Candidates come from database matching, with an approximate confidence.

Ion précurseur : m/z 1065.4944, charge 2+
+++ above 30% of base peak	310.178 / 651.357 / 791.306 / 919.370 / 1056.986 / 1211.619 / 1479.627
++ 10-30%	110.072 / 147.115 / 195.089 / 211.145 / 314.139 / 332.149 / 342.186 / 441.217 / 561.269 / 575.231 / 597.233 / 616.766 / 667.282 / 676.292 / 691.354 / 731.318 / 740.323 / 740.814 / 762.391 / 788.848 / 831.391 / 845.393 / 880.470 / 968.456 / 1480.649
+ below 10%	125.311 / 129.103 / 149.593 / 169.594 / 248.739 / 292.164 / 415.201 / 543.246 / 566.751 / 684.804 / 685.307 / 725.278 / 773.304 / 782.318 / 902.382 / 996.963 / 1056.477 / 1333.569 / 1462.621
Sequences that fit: {"HGHNETDQPSFTQPLMYK": 0.99}
Modified residues: none | Elemental formula: C93H136N26O30S | Precursor error: +5.0 ppm | Backbone bonds with an ion: 13 of 17 | Protein: 2-oxoglutarate dehydrogenase, mitochondrial (KGD1, P20967) | Position in protein: 506-523 | Organism: Saccharomyces cerevisiae | Measured neutral mass: 2128.974 Da | Residues the ladder does not order: N4-E5, P9-F11, T12-Q13
Fragment assignments: [(651.357, "y5"), (919.370, "b8"), (791.306, "b7"), (1211.619, "y10"), (1479.627, "b13"), (310.178, "y2"), (1056.986, "prec-NH3++"), (441.217, "y3"), (314.139, "b3-H2O"), (740.323, "b13++"), (968.456, "y16++"), (211.145, "int PL"), (110.072, "H immonium"), (195.089, "b2"), (667.282, "b12-H2O++"), (676.292, "b6"), (731.318, "b13-H2O++"), (845.393, "b15++"), (575.231, "b5"), (788.848, "b14++"), (147.115, "y1"), (880.470, "y7"), (561.269, "int PSFTQ"), (616.766, "b11-H2O++"), (342.186, "int PLM"), (762.391, "y6-NH3"), (332.149, "b3"), (1333.569, "b12-H2O"), (129.103, "y1-H2O"), (773.304, "b7-H2O"), (1056.477, "prec-H2O++"), (902.382, "b16-NH3++"), (1462.621, "b13-NH3"), (996.963, "y17++")]

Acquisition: This sample is of Saccharomyces cerevisiae origin. Experimental condition: material: mitochondria; genotype: fmp40 deletion; method: Orbitrap Exploris 480, DDA positive mode. Digestion was done with trypsin. Fragmentation: HCD.